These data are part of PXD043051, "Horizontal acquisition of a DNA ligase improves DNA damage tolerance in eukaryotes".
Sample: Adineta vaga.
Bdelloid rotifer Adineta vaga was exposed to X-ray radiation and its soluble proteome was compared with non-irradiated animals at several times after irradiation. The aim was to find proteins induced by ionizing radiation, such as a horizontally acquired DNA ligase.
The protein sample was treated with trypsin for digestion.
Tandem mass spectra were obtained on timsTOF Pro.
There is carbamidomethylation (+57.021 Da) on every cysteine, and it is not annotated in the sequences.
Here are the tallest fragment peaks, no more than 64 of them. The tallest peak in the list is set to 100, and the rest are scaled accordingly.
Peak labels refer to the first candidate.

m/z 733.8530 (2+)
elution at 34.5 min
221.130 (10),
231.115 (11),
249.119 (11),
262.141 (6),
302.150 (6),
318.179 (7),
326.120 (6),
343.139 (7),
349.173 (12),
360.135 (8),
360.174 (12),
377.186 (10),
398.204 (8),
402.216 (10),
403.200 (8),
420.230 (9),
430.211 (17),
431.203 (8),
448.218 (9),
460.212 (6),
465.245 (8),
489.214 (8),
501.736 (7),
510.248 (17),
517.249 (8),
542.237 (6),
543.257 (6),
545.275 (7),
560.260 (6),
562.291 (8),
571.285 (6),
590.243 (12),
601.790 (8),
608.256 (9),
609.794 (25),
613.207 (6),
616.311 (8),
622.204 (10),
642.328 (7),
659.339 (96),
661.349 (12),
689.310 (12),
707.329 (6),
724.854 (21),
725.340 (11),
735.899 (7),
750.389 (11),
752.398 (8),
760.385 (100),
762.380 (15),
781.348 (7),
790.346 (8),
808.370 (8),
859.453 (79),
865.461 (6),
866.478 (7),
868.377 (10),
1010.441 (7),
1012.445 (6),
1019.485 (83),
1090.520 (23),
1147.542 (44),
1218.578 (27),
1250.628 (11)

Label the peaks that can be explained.
262.14 y2 +DK | 349.17 y3 +S | 562.29 y5 +NV | 659.34 y6 +P | 760.39 y7 +T | 859.45 y8 +V | 1019.49 y9 +C | 510.25 y9^2 | 1090.52 y10 +A | 1147.54 y11 +G | 1218.58 y12 +A | 609.79 y12^2 | 249.12 b2 +FT | 377.19 b4 +AG | 448.22 b5 +A | 608.26 b6 +C | 707.33 b7 +V | 808.37 b8 +T | 501.74 y9-NH3^2 | 231.12 b2-H2O | 302.15 b3-H2O | 430.21 b5-H2O | 590.24 b6-H2O | 689.31 b7-H2O | 790.35 b8-H2O | 221.13 a2 | 724.85 p-H2O^2 | 725.34 p-NH3^2 | 360.14 int. AGAC | 398.20 int. PNVS

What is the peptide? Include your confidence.
FTAGACVTPNVSDK
Match probability: 0.99
Alternatives: none

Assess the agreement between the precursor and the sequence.
m/z (calc) = 733.8508; error = +2.9 ppm.